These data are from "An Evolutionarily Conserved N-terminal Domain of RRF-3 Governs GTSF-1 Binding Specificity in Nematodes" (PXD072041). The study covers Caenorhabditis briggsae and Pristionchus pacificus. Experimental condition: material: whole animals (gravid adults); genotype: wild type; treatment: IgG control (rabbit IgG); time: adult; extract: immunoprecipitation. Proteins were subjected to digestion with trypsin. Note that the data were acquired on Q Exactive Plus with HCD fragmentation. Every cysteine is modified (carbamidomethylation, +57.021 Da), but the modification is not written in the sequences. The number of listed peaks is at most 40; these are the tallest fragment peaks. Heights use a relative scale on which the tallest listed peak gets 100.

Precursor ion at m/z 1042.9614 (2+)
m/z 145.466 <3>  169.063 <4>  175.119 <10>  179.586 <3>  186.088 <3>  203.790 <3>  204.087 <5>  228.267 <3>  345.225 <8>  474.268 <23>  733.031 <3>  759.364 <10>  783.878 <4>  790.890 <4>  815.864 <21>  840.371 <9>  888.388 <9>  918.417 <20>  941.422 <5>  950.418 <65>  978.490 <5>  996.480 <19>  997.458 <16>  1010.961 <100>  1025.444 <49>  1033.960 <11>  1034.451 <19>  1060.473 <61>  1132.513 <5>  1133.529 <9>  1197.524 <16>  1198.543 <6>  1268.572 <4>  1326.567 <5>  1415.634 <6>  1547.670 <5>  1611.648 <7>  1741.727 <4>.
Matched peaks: 175.119: y1+, 345.225: y3+, 474.268: y4+, 759.364: y7+, 1060.473: y10+, 1197.524: y11+, 1268.572: y12+, 1415.634: y13+, 815.864: y16++, 950.418: y19++, 186.088: b2+, 888.388: b10+, 1025.444: b11+, 1611.648: b17+, 941.422: y19-H2O++, 169.063: b2-NH3+, 1033.960: precursor-H2O++, 1034.451: precursor-NH3++
Match: GQPGDSGAFAHP(+15.99)GMP(+15.99)GDEGLR, probability 55% / GQPGDSGAFAHPGM(+15.99)P(+15.99)GDEGLR, probability 15%
Precursor neutral mass: 2083.908 Da